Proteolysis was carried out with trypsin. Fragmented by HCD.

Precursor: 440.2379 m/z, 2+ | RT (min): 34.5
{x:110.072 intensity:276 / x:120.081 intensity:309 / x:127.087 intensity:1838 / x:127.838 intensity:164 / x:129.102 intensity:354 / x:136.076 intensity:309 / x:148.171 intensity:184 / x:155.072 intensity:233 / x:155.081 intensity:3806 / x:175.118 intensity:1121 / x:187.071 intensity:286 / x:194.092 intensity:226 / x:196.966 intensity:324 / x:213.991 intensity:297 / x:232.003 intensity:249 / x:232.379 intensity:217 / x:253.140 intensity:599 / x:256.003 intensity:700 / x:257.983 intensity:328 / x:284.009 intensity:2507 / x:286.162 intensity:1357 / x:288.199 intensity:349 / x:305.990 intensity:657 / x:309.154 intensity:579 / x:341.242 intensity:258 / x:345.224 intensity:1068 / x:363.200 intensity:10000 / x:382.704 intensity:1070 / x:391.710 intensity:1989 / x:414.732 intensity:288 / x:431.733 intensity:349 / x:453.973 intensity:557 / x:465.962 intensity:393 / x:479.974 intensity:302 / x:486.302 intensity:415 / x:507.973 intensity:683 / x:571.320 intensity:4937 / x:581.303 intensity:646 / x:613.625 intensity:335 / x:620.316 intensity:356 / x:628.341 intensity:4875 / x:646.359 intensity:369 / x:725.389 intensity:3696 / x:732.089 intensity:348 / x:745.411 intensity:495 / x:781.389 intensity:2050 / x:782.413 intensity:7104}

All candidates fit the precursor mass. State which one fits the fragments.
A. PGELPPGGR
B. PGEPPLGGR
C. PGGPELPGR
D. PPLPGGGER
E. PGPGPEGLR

(E)
b and y ion matches: 6 for A, 6 for B, 9 for C, 3 for D and 12 for E.

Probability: 99%
Ion assignments: 127.087 (a2+); 155.081 (b2+); 175.118 (y1+); 187.071 (internal-EG); 286.162 (y5++); 288.199 (y2+); 309.154 (b4+); 345.224 (y3+); 363.200 (y7++); 382.704 (y8-H2O++); 391.710 (y8++); 571.320 (y5+); 628.341 (y6+); 725.389 (y7+); 782.413 (y8+)